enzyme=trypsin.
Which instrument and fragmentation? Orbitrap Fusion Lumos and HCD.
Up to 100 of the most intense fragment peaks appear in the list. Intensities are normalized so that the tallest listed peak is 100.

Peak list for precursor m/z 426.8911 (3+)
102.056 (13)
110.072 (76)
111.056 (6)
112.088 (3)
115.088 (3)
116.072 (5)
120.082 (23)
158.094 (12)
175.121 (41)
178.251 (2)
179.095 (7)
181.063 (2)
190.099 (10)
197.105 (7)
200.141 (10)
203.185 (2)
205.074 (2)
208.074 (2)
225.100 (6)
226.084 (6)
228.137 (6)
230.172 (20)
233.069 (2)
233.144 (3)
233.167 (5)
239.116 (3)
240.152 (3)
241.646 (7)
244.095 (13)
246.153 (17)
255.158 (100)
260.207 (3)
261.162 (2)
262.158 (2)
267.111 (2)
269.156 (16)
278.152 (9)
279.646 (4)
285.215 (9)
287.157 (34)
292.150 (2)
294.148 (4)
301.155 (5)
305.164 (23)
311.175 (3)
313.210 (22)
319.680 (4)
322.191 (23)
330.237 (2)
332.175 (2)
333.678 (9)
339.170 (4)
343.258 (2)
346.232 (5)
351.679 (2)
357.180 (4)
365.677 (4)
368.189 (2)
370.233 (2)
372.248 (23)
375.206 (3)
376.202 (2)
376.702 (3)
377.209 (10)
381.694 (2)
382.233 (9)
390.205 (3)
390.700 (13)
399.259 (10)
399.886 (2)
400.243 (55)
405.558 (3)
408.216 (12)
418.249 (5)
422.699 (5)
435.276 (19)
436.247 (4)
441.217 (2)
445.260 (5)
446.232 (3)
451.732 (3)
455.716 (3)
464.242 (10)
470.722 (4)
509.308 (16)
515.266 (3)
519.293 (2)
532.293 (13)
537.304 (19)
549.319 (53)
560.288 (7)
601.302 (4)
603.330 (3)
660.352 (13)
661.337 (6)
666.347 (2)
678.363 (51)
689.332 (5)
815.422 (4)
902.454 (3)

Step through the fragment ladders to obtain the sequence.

Precursor at m/z 426.8911 and 3+, hence neutral mass 1277.651 Da.

Start at 19.018 (water plus a proton) and follow the y series from the C-terminus:
y1 175.121: +156.103 = R
y2 322.191: +147.070 = F
y3 435.276: +113.085 = L/I
y4 549.319: +114.043 = N
y5 678.363: +129.044 = E
y6 815.422: +137.059 = H
y7 902.454: +87.032 = S
From: last y ion; to: whole peptide (MH+); difference: 376.20 = M(+15.99) with the terminal +229.16

Starting from a proton (1.007), the b series reads from the N-terminus:
b1 377.209: +376.202 = M(+15.99) with the terminal +229.16
b2 464.242: +87.033 = S
b3 601.302: +137.060 = H

Match: [TMT6plex]-M[Oxidation]SHENLFR, calculated mass 1277.639 Da. The ladders do not distinguish L from I.

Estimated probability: 0.99
Ions assigned: 175.121 (y1), 322.191 (y2), 435.276 (y3), 549.319 (y4), 678.363 (y5), 815.422 (y6), 408.216 (y6 2+), 902.454 (y7), 451.732 (y7 2+), 377.209 (b1), 464.242 (b2), 601.302 (b3), 301.155 (b3 2+), 365.677 (b4 2+), 422.699 (b5 2+), 158.094 (y1-NH3), 305.164 (y2-NH3), 418.249 (y3-NH3), 532.293 (y4-NH3), 660.352 (y5-H2O), 661.337 (y5-NH3), 400.243 (b2-CH4SO), 446.232 (b2-H2O), 537.304 (b3-CH4SO), 292.150 (b3-H2O 2+), 666.347 (b4-CH4SO), 436.247 (a2), 405.558 (prec-CH4SO 3+), 197.105 (int. SH-CO), 200.141 (int. NL-CO), 225.100 (int. SH), 226.084 (int. EN-H2O), 228.137 (int. NL), 233.167 (int. LF-CO), 239.116 (int. HE-CO), 244.095 (int. EN), 261.162 (int. LF), 267.111 (int. HE), 339.170 (int. ENL-H2O), 357.180 (int. ENL), 375.206 (int. NLF), 102.056 (imm E), 110.072 (imm H), 112.088 (imm R-NH3), 120.082 (imm F), 230.172 (intact tag)